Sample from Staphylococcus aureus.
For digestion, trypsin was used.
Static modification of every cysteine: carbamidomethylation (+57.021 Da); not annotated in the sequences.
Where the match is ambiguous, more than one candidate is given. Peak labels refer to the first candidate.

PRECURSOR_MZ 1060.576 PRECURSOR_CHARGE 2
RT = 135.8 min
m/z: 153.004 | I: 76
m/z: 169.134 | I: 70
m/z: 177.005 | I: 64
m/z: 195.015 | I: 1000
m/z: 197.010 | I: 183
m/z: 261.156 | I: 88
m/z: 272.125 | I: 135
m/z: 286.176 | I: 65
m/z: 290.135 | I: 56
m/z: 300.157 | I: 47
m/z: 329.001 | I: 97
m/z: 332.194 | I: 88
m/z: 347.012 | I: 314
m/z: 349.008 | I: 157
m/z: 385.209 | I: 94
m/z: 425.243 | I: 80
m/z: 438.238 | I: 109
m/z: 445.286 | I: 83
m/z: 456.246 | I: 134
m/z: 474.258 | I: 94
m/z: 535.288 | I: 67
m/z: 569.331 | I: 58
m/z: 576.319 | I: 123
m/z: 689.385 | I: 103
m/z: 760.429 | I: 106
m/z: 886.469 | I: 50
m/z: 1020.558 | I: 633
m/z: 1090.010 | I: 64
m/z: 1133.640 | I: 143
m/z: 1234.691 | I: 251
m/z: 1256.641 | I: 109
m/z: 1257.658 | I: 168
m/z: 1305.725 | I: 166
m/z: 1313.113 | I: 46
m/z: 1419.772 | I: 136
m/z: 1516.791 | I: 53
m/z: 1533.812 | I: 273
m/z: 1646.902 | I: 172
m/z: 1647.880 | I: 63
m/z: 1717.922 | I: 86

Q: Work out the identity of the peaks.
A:
  261.156 y2
  332.194 y3
  576.319 y5
  1020.558 y9
  1133.640 y10
  1234.691 y11
  1305.725 y12
  1419.772 y13
  1533.812 y14
  1646.902 y15
  1717.922 y16
  290.135 b3
  474.258 b5
  886.469 b9
  1516.791 y14-NH3
  272.125 b3-H2O
  385.209 b4-H2O
  456.246 b5-H2O
  569.331 b6-H2O
  286.176 internal TLA

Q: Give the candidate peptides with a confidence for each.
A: TSTLALNNATLPYALMLANK
Estimated probability: 0.99